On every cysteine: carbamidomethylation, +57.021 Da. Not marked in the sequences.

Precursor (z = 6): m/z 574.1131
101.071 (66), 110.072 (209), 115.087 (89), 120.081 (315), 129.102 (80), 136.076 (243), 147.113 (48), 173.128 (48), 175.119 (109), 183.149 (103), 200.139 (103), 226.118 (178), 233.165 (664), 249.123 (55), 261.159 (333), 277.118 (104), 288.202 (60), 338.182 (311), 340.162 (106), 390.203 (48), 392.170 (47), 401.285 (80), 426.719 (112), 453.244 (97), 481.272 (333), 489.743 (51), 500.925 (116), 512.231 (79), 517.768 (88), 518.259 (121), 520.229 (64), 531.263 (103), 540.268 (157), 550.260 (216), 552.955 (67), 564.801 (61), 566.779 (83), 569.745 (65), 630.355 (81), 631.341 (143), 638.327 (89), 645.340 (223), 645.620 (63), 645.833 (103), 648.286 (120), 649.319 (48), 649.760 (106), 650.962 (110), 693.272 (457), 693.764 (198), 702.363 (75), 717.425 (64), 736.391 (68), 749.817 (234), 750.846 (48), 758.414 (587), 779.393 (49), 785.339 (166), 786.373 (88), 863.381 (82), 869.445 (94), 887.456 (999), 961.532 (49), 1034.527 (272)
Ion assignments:
ion	m/z
y1 +R	175.12
y3 +GC	392.17
y4 +Q	520.23
y5 +Q	648.29
y6 +H	785.34
y8 2+ +TH	512.23
y9 2+ +D	569.75
y10 2+ +C	649.76
y11 2+ +S	693.27
y12 2+ +L	749.82
y14 2+ +NL	863.38
y16 3+ +PQ	650.96
b9 2+	489.74
b10 2+ +T	540.27
b12 2+ +PI	645.34
b10-H2O 2+	531.26
b14-H2O 2+	736.39
int(SIH)	338.18
int(PQN)	340.16
int(PQNL)	453.24
imm. Q	101.07
imm. H	110.07
Hits:
1) VSIHSLGHM(ox)TPILSPQNLLSCDTHHQQGCR - 99%
PTMs: oxidation on M9
Chemical formula: C143H231N47O46S3
Calculated mass: 3438.6343 Da
Source protein: Tubulointerstitial nephritis antigen-like (Tinagl1, Q99JR5)
Protein positions: 241-270
Observed mass: 3438.635 Da
Probable second peptide in the scan: IFEGANDILR (2+), giving b2 261.16, y2 288.20, b3 390.20, y3 401.29, b5 518.26, y5 630.36, y7 758.41, y8 887.46, y9 1034.53

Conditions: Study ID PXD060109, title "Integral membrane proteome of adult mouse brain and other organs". Organism(s): Mus musculus. Conditions of this sample: genotype: wild type; material: bladder; extract: integral membrane fraction (carbonate-extracted); time: adult. Enzymatic digestion was performed using trypsin.